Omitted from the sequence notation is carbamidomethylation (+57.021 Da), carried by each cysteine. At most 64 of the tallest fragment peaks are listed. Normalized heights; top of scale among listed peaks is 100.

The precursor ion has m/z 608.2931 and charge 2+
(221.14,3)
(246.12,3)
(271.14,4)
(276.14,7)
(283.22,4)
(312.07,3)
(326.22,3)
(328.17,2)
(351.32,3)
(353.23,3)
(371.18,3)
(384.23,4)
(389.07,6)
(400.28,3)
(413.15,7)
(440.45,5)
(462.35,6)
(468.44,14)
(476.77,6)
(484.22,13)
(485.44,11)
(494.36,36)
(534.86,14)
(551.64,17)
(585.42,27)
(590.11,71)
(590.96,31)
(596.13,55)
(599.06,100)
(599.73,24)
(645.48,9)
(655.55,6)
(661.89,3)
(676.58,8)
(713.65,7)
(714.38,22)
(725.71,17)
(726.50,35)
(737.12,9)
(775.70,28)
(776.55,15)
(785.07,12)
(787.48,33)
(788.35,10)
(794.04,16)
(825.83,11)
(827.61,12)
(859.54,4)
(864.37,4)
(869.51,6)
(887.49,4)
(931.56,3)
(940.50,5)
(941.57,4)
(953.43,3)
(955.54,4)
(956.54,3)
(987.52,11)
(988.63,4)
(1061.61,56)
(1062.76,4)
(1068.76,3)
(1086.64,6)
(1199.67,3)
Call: IDCLETAHTR 0.99
Modified residues: only the fixed ones; Share of listed intensity explained: 29%; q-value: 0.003
Fragment annotation:
* 276.14 = y(2)
* 413.15 = y(3)
* 585.42 = y(5)
* 714.38 = y(6)
* 827.61 = y(7)
* 987.52 = y(8)
* 494.36 = y(8)²⁺
* 389.07 = b(3)
* 940.50 = b(8)
* 371.18 = b(3)-H2O
* 484.22 = y(4) or b(4)-H2O
* 599.06 = parent-H2O²⁺
* 988.63 = y(8) 13C

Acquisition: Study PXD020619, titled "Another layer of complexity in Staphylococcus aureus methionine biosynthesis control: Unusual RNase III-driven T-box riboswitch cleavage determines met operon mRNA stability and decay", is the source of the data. Organism: Staphylococcus aureus subsp. aureus str. Newman. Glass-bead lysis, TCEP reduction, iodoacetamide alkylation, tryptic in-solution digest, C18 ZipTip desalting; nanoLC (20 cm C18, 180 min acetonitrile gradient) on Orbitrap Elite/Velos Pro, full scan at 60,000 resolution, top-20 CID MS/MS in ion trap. Sample conditions: strain: Newman; material: cells; medium: chemically defined medium without methionine; treatment: methionine addition after methionine deprivation; dose: 10 mM methionine. Digestion: trypsin. Expect fragment mass errors of up to 0.5 m/z.